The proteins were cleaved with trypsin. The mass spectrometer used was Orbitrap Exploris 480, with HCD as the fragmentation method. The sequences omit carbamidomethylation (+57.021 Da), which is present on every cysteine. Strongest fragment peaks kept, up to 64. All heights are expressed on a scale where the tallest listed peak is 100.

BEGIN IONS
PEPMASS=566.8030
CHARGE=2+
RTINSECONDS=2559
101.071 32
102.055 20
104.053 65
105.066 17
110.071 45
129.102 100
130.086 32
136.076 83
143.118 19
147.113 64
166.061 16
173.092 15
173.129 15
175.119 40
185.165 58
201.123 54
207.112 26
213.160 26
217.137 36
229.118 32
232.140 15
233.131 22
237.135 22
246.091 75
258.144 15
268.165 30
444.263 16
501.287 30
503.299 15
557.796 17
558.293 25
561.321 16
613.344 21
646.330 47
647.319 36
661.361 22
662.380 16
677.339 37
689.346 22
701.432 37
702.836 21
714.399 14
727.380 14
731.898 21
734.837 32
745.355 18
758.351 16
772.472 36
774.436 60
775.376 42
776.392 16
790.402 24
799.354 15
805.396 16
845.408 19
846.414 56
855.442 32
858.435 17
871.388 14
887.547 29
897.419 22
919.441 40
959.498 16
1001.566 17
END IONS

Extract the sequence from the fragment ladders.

The uncharged mass of the precursor at m/z 566.8030 (2+) is 1131.591 Da.

From a start of water plus a proton (19.018), the y ions read from the C-terminal end:
y1 147.113: +128.095 = K
y? 774.436: +627.323 = a stretch of undetermined residues
y? 1001.566: +227.130 = possibly A + R, or L/I + N, or Q + V
From the last y ion up to MH+: 131.03 = M

b ions: N-terminus first, starting mass one proton (1.007):
b2 246.091: +245.084 = possibly M + N
b? 745.355: +499.264 = a stretch of undetermined residues
b? 858.435: +113.080 = L/I
Step from the final b ion to the whole peptide (MH+ - H2O): 256.15 = possibly K + Q

Given the precursor mass, the b ion at 246.091 and the y ion at 1001.566 break bonds that are 114.05 apart: N
Given the precursor mass, the b ion at 246.091 and the y ion at 774.436 break bonds that are 113.08 apart: L/I
Given the precursor mass, the b ion at 745.355 and the y ion at 774.436 break bonds that are 386.19 apart: a stretch of undetermined residues
Given the precursor mass, the b ion at 858.435 and the y ion at 147.113 break bonds that are 128.06 apart: Q

Together the steps give MNL<gap 386.19>LQK, with each open stretch written as its mass. Each L may be isoleucine.

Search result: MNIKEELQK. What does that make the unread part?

386.19: KEE, 386.180 by calculation
The peptide's calculated mass is 1131.596 Da.

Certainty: secure
Peak assignments: 147.11: y1, 774.44: y6, 444.26: y7++, 1001.57: y8, 501.29: y8++, 246.09: b2, 745.36: b6, 858.44: b7, 129.10: y1-H2O, 130.09: y1-NH3, 258.14: y2-NH3, 557.80: prec-H2O++, 558.29: prec-NH3++, 101.07: imm. Q, 102.06: imm. E, 104.05: imm. M